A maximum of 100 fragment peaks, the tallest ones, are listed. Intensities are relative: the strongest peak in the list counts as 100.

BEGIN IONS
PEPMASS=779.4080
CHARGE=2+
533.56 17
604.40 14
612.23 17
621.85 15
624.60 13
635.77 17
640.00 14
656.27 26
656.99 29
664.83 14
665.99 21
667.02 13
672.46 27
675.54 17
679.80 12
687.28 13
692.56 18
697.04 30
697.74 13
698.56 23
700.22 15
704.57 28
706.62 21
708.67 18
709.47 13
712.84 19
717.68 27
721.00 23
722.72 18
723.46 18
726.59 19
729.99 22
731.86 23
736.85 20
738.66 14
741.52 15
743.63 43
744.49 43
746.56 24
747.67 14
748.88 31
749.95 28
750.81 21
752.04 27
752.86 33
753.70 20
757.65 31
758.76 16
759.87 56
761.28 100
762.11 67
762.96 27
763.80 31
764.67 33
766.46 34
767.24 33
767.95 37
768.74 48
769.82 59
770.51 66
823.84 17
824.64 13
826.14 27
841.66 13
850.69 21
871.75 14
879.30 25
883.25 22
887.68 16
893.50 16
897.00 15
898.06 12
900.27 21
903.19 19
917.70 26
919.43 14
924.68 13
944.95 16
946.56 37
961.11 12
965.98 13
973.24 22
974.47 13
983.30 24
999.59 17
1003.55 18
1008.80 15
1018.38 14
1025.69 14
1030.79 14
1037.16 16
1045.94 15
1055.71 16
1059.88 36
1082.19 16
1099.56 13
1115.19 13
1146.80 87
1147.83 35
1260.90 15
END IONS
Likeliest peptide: LNAISLNDALQEEK
Conf.: 95%
Molecular formula: C66H112N18O25
Precursor error: -2.0 ppm
Share of listed intensity explained: 15%
Order taken from the database: L1-I4, A9-L10, Q11-K14
Ion assignments: 1146.80: y10; 770.51: p-H2O++; 946.56: y8; 1059.88: y9; 1147.83: y10 iso1; 717.68: y6; 726.59: b7; 708.67: b7-H2O; 533.56: y4; 1025.69: b10; 841.66: b8

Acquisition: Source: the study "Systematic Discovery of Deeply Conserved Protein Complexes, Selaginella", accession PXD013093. The sample was prepared from Selaginella moellendorffii. Sample details: run type: fraction series; material: green tissue; extract: native protein extract, size exclusion chromatography; fraction: SEC fraction 06. Enzyme: trypsin. Acquired on Orbitrap Fusion Lumos. Low-resolution MS/MS; allow 0.5 m/z on fragment masses.